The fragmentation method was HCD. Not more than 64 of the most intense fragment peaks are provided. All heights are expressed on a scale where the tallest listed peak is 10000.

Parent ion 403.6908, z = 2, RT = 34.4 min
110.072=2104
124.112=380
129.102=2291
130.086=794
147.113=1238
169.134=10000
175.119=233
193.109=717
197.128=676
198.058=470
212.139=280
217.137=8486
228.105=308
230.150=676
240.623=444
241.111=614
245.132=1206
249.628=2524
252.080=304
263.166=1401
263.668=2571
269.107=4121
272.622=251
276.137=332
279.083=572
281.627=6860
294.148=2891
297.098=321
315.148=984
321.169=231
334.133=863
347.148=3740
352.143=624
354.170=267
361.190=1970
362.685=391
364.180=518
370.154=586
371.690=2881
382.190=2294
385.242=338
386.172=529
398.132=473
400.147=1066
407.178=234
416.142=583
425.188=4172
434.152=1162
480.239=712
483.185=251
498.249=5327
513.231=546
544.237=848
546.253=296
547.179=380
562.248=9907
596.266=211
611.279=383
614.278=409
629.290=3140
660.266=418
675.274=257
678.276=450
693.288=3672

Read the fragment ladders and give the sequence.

The precursor, m/z 403.6908 with charge state 2+, has neutral mass 805.367 Da.

Start at 19.018 (water plus a proton) and follow the y series from the C-terminus:
y1 147.113: +128.095 = K
y2 294.148: +147.035 = M(+15.99)
y3 425.188: +131.040 = M
y4 562.248: +137.060 = H
y5 693.288: +131.040 = M
MH+ exceeds the last y ion by 113.09, corresponding to L/I

b series, reading in from the N-terminus, initial value a proton (1.007):
b2 245.132: +244.125 = possibly F + P, or L/I + M
b3 382.190: +137.058 = H
b4 513.231: +131.041 = M
b5 660.266: +147.035 = M(+15.99)
Step from the last b ion to MH+ less water: 128.10 = K

LMHMM[Oxidation]K matches; calculated mass 805.365 Da. The masses do not tell L from I, so that choice is not read from the ladders.

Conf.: confident
Assigned peaks: 147.113: y(1); 294.148: y(2); 425.188: y(3); 562.248: y(4); 281.627: y(4)^2; 693.288: y(5); 347.148: y(5)^2; 245.132: b(2); 382.190: b(3); 513.231: b(4); 660.266: b(5); 129.102: y(1)-H2O; 130.086: y(1)-NH3; 230.150: y(2)-CH4SO; 276.137: y(2)-H2O; 361.190: y(3)-CH4SO; 407.178: y(3)-H2O; 498.249: y(4)-CH4SO; 544.237: y(4)-H2O; 249.628: y(4)-CH4SO^2; 629.290: y(5)-CH4SO; 315.148: y(5)-CH4SO^2; 364.180: b(3)-H2O; 596.266: b(5)-CH4SO; 217.137: a(2); 371.690: precursor-CH4SO^2; 241.111: internal-MH-CO; 269.107: internal-MH; 279.083: internal-MM[Oxidation]; 400.147: internal-MHM; 416.142: internal-HMM[Oxidation]; 547.179: internal-MHMM[Oxidation]; 110.072: imm. H